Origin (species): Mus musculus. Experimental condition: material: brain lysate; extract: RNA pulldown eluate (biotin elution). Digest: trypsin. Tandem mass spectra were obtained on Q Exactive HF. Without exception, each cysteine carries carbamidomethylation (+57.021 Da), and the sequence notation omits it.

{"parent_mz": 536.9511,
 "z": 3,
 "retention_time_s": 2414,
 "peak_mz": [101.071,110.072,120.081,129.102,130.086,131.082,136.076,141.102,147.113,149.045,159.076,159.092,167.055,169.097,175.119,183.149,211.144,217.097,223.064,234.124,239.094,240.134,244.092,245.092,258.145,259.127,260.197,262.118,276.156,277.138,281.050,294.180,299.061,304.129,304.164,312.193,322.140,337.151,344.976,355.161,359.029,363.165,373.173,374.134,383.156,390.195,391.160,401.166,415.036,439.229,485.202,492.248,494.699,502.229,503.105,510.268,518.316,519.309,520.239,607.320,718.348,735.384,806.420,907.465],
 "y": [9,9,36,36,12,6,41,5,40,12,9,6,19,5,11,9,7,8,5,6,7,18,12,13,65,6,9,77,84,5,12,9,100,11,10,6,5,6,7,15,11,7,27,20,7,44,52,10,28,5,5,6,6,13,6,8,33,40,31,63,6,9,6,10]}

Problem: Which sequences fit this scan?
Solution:
1. ASYVAPLTAQPATYR, 0.99

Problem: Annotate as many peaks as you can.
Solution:
- 175.119: y(1)
- 439.229: y(3)
- 510.268: y(4)
- 607.320: y(5)
- 304.164: y(5)^2
- 735.384: y(6)
- 806.420: y(7)
- 907.465: y(8)
- 159.076: b(2)
- 322.140: b(3)
- 492.248: b(5)
- 718.348: y(6)-17
- 304.129: b(3)-18
- 131.082: a(2)
- 101.071: Imm-Q
- 136.076: Imm-Y

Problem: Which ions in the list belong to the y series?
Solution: y1, y3, y4, y5, y6, y7 and y8.

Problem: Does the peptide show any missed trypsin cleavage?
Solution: Missed sites: 0.

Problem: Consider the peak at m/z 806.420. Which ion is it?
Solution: The annotation at m/z 806.420 is y(7), which stands for the last 7 residues (AQPATYR), charge 1+.